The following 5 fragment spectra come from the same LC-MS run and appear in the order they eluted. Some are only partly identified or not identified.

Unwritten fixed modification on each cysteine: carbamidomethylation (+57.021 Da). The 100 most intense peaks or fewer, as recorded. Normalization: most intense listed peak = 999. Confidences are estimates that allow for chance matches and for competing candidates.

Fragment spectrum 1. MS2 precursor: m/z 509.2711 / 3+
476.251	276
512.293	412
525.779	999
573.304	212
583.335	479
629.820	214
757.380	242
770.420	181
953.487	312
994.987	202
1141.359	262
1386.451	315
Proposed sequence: KPYSPPSWASHLR
Estimated confidence: 90%
Theoretical neutral mass: 1524.7837 Da
Bonds covered: 5 of 12
Ions assigned: y9(2+) = 525.779, y5 = 583.335, y4 = 512.293, y8 = 953.487, b4 = 476.251, b7 = 757.380, b5 = 573.304

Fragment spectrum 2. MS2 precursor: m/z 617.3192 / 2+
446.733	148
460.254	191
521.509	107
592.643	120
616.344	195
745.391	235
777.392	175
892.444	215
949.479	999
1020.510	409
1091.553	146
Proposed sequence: AAAAGFEK(fo)GIDR
Estimated confidence: 90%
Theoretical neutral mass: 1232.6150 Da
Bonds covered: 6 of 11
Source protein: Photosystem II CP43 reaction center protein (psbC, P56778)
Ions assigned: y8 = 949.479, y9 = 1020.510, y6 = 745.391, y4 = 460.254, y7(2+) = 446.733, y10 = 1091.553

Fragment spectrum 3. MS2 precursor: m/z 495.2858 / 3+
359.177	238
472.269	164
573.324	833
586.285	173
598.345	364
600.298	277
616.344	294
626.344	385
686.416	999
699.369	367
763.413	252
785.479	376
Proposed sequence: ITEQAGVVLTLDPK
Estimated confidence: 90%
Theoretical neutral mass: 1482.8294 Da
Bonds covered: 5 of 13
Ions assigned: y6 = 686.416, y5 = 573.324, y12-H2O(2+) = 626.344, y7 = 785.479, b7 = 699.369, b6 = 600.298, y4 = 472.269

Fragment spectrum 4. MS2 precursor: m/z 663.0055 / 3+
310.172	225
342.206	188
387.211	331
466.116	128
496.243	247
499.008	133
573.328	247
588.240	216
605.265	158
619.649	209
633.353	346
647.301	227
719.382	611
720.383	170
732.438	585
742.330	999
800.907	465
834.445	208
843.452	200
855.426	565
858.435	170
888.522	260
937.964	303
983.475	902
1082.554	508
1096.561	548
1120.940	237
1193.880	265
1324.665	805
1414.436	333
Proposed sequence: LGTDYIDLLQIHW(diox)PDR
Estimated confidence: 85%
Alternatives: something unlisted (prob. 15%)
Theoretical neutral mass: 1985.9847 Da
Bonds covered: 9 of 15
Ions assigned: y5 = 742.330, y7 = 983.475, y10 = 1324.665, y11(2+) = 719.382, y6 = 855.426, y8 = 1096.561, b13(2+) = 800.907, y4-NH3 = 588.240, int. IDL = 342.206, y13(2+) = 858.435, y4 = 605.265

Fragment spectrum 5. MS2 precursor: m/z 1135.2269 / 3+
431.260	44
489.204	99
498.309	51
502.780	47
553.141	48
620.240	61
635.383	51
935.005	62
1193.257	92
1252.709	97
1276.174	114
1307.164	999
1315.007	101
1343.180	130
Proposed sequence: DIMEMVAPAGPM(ox)YQAGTLSGNPLAMTAGIHTLK isolated at M+1
Estimated confidence: 35%
Alternatives: DIMEMVAPAGPMYQAGTLSGNPLAM(ox)TAGIHTLK isolated at M+1 (prob. 10%); DIMEMVAPAGP(ox)MYQAGTLSGNPLAMTAGIHTLK isolated at M+1 (prob. 5%); DIMEMVAP(ox)AGPMYQAGTLSGNPLAMTAGIHTLK isolated at M+1 (prob. 5%); something unlisted (prob. 45%)
Localization is not certain.
Ions assigned (top candidate): y26(2+) = 1307.164, b4 = 489.204, y12 = 1252.709, b5 = 620.240, y4 = 498.309

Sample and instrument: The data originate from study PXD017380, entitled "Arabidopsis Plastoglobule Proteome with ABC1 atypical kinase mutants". The sample under study is from Arabidopsis thaliana. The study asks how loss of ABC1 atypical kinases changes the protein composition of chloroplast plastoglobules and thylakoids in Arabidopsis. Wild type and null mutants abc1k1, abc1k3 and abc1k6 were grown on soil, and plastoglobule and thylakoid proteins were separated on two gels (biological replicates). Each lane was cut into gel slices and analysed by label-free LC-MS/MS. Sample details: strain: Col-0; time: 2.5 weeks growth; medium: soil, 16 hour photoperiod. Proteins were subjected to digestion with trypsin. For these measurements the instrument was Q Exactive.